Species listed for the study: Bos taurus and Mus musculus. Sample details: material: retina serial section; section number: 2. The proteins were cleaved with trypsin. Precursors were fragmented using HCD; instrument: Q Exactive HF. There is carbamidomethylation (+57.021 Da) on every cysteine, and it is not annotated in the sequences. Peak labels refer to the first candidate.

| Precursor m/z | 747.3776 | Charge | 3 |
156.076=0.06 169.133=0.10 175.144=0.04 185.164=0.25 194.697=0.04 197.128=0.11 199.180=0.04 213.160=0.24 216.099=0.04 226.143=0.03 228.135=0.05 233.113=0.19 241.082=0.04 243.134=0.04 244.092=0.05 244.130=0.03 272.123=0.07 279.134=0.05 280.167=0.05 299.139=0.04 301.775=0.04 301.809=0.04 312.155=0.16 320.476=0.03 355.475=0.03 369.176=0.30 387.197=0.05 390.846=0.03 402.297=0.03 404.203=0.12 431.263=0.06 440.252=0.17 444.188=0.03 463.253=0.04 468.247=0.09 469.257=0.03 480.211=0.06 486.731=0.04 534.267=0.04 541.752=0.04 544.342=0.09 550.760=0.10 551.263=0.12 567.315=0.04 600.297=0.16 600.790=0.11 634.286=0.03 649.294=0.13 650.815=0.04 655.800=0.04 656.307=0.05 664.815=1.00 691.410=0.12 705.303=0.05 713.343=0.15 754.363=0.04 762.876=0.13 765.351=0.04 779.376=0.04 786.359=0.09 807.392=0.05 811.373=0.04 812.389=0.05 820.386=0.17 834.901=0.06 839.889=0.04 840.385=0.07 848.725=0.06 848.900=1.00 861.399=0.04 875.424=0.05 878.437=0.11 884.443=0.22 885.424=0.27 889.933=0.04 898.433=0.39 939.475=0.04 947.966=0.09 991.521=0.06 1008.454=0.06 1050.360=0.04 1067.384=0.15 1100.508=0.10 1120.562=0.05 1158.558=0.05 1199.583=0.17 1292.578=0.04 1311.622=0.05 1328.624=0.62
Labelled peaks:
169.133  int PV-CO
185.164  int VL-CO
197.128  int PV
213.160  int VL
216.099  int SQ
228.135  int QV
233.113  y2
272.123  int VDG
312.155  int PVD
369.176  int PVDG
468.247  int PVDGV
486.731  b8^2+
534.267  b4
541.752  b9-H2O^2+
550.760  b9^2+
551.263  b9^2+ isotope
567.315  int PVDGVV
600.297  b10^2+
649.294  b5
656.307  b11-NH3^2+
664.815  b11^2+
713.343  b12^2+
754.363  b13-NH3^2+
762.876  b13^2+
786.359  b6
820.386  b14^2+
839.889  b15-H2O^2+
840.385  b15-NH3^2+
848.900  b15^2+
885.424  b7
898.433  b16^2+
947.966  b17^2+
1100.508  b9
1120.562  precursor^2+
1199.583  b10
1328.624  b11
Proposed sequence: RDYVDHVSQVEPVDGVVLVD, 99%
Modified residues: none; Monoisotopic mass: 2239.1121 Da; Precursor mass error: -0.5 ppm; Backbone bonds with an ion: 15 of 19; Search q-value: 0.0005; Protein: S-arrestin (Sag, P20443); Location: 30-49; Protein's organism: Mus musculus; Neutral mass: 2239.111 Da; Termini: one end was not made by the enzyme; Residues the ladder does not order: R1-V4, V19-D20